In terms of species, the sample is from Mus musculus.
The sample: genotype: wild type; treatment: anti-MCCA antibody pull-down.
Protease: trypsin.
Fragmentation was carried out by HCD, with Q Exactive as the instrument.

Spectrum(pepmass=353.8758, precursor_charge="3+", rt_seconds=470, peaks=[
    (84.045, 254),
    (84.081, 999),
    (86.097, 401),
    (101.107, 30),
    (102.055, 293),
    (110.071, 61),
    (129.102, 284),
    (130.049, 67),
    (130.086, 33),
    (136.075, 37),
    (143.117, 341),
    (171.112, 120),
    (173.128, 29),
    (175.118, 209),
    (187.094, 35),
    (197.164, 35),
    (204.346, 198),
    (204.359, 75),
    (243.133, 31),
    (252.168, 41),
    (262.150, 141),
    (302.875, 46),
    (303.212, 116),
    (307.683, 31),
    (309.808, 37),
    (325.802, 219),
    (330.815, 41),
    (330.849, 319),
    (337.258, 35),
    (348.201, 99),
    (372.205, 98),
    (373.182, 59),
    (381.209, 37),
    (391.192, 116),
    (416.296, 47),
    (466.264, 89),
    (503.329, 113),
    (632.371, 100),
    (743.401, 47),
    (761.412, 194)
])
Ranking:
1. KGIEESLKR - 0.99
Mods: none
Elemental formula: C45H82N14O15
Calculated monoisotopic mass: 1058.6084 Da
Precursor mass error: -2.7 ppm
Share of listed intensity explained: 58%
Cleavages seen: 7 of 8
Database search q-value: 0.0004
Order not fixed by the main ion series: G2-I3
Fragment assignments:
y1 +R: 175.118
y2 +K: 303.212
y3 +L: 416.296
y4 +S: 503.329
y4²⁺: 252.168
y5 +E: 632.371
y6 +E: 761.412
y6²⁺: 381.209
y8²⁺ +GI: 466.264
y5-H2O²⁺: 307.683
y6-H2O: 743.401
y6-H2O²⁺: 372.205
a1: 101.107
precursor-NH3³⁺: 348.201
immonium E-H2O: 84.045
immonium K-NH3: 84.081
immonium L/I: 86.097
immonium E: 102.055